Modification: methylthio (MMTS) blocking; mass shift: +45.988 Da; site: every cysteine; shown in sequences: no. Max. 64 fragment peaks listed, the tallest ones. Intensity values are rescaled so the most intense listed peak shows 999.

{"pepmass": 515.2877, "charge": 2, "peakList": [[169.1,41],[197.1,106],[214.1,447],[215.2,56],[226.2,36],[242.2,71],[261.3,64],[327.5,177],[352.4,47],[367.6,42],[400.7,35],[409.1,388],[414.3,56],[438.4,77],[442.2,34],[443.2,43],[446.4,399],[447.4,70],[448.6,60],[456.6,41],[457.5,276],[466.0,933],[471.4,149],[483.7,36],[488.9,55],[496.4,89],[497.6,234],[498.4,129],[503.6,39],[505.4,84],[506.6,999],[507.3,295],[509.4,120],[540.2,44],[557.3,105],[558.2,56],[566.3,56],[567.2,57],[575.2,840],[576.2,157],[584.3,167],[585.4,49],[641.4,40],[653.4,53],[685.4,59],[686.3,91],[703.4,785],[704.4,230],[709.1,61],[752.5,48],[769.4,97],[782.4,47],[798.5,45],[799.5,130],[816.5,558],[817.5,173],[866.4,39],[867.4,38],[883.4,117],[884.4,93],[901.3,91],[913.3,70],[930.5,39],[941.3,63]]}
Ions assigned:
y2: 261.3
y4: 446.4
y5: 575.2
y6: 703.4
y7: 816.5
y7++: 409.1
y8: 930.5
y8++: 466.0
b2: 214.1
b5: 584.3
b6: 641.4
b7: 769.4
b8: 883.4
y5-H2O: 557.3
y6-H2O: 685.4
y6-NH3: 686.3
y7-H2O: 798.5
y7-NH3: 799.5
b2-NH3: 197.1
b5-H2O: 566.3
b5-NH3: 567.2
b8-NH3: 866.4
p-H2O++: 506.6
p-NH3++: 507.3
y4 iso1: 447.4
y5 iso1: 576.2
b5 iso1: 585.4
y6 iso1: 704.4
y7 iso1: 817.5
Putative peptide: VNLKEGQNK - 99%
Mods: none; Elemental formula: C43H76N14O15; Neutral mass: 1028.561 Da; Residues the ladder does not order: none

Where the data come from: The sample is from Bemisia tabaci. Sample conditions: material: whole adult insects; medium: cotton seedlings. Enzymatic digestion was performed using trypsin. Source instrument: LTQ Orbitrap Velos. Fragment tolerance: 0.5 m/z.